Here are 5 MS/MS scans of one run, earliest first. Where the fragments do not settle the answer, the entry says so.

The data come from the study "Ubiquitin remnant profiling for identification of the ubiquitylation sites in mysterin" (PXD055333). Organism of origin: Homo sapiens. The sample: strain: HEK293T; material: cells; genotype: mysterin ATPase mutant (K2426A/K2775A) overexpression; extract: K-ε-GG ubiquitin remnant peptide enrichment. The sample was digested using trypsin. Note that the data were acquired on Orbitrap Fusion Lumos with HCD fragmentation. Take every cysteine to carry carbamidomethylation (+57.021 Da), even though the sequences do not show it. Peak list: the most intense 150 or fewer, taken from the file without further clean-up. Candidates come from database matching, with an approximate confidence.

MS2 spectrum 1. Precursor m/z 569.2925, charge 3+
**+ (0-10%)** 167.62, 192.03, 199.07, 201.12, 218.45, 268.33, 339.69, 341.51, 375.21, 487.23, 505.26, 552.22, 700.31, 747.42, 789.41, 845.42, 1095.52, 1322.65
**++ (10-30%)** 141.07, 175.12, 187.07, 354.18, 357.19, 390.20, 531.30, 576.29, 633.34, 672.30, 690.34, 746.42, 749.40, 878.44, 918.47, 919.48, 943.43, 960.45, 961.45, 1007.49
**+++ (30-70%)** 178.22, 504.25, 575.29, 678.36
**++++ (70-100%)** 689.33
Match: NK[+114.0429]YLIN[+0.9840]GVNANNTR [good]
Monoisotopic mass: 1704.8543 Da
Share of listed intensity explained: 57%
Cleavages seen: 10 of 13
Source protein: Structural maintenance of chromosomes protein 2 (SMC2, O95347)
Interpreted peaks: 175.12 -> y1; 357.19 -> b2; 390.20 -> y3; 487.23 -> y4-17; 504.25 -> y4; 505.26 -> y4+i; 575.29 -> y5; 576.29 -> y5+i; 633.34 -> b4; 672.30 -> y6-17; 689.33 -> y6; 690.34 -> y6+i; 746.42 -> b5; 747.42 -> b5+i; 845.42 -> y8; 918.47 -> b7; 943.43 -> y9-17; 960.45 -> y9; 961.45 -> y9+i

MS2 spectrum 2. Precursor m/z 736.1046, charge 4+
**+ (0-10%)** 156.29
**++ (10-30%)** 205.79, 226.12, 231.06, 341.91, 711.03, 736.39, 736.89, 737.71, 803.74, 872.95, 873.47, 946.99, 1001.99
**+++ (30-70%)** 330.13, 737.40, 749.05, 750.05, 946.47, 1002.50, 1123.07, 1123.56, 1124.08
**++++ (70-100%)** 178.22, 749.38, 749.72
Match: DDVFGYPQQFEDK[+114.0429]PALSK[+114.0429]TEDRK [speculative] or DDVFGYPQQFEDKPALSK[+114.0429]TEDRK[+114.0429] [speculative]
Interpreted peaks (best match): 231.06 -> b2; 330.13 -> b3; 749.05 -> y17(3+); 749.38 -> y17(3+)+i; 749.72 -> y17(3+)+2i; 750.05 -> y17(3+)+3i; 872.95 -> y13(2+); 946.47 -> y14(2+); 1001.99 -> y15-17(2+); 1002.50 -> y15-17(2+)+i; 1123.07 -> y17(2+)

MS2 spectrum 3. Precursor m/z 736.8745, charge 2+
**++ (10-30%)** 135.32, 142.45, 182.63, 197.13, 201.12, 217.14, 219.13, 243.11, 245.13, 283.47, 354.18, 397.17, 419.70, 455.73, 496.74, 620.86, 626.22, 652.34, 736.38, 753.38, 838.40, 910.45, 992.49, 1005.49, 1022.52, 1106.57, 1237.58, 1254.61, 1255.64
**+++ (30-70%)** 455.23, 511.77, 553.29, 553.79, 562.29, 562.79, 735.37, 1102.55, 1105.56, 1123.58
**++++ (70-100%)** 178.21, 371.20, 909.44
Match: K[+114.0429]QPPSDAALTMLS [firm]
Monoisotopic mass: 1471.7341 Da
Share of listed intensity explained: 72%
Cleavages seen: 8 of 12
Source protein: E3 ubiquitin-protein ligase RNF213 (RNF213, Q63HN8)
Specificity: one end was not made by the enzyme
Interpreted peaks: 201.12 -> y2-18; 217.14 -> int. ML-28; 219.13 -> y2; 245.13 -> int. ML; 354.18 -> b2-17; 371.20 -> b2; 397.17 -> int. PPSD; 419.70 -> b7(2+); 455.23 -> b8(2+); 455.73 -> b8(2+)+i; 511.77 -> b9(2+); 553.29 -> b10-18(2+); 553.79 -> b10-18(2+)+i; 562.29 -> b10(2+); 562.79 -> b10(2+)+i; 652.34 -> b5; 838.40 -> b7; 909.44 -> b8; 910.45 -> b8+i; 1005.49 -> y10; 1022.52 -> b9; 1102.55 -> y11; 1105.56 -> b10-18; 1106.57 -> b10-18+i; 1123.58 -> b10; 1237.58 -> b11-17; 1254.61 -> b11

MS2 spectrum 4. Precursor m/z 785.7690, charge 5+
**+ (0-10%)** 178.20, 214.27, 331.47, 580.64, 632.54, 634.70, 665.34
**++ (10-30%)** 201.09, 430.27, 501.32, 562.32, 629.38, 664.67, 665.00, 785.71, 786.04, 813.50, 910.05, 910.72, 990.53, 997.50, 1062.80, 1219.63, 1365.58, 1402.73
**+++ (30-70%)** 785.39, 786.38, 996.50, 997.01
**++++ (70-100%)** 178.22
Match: AAHEALGQFCCALHK[+114.0429]ACQSCPSEPNTAALQAALAR isolated at M+1 [tentative]
Interpreted peaks: 430.27 -> y4; 501.32 -> y5; 629.38 -> y6; 813.50 -> y8; 910.05 -> b23(3+)

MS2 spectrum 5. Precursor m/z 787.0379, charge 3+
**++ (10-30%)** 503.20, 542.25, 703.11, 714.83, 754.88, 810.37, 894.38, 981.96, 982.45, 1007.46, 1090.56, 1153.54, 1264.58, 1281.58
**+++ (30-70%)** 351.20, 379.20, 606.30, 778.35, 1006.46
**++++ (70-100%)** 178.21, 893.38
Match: EPAVYFK[+114.0429]EQFLDGDGWTSR [good]
Monoisotopic mass: 2358.0917 Da
Share of listed intensity explained: 62%
Cleavages seen: 7 of 18
Source protein: Calreticulin (CALR, P27797)
Specificity: one end was not made by the enzyme
Interpreted peaks: 379.20 -> b4-18; 542.25 -> b5-18; 606.30 -> y5; 778.35 -> y7; 893.38 -> y8; 894.38 -> y8+i; 981.96 -> y15(2+); 1006.46 -> y9; 1007.46 -> y9+i; 1153.54 -> y10; 1264.58 -> y11-17; 1281.58 -> y11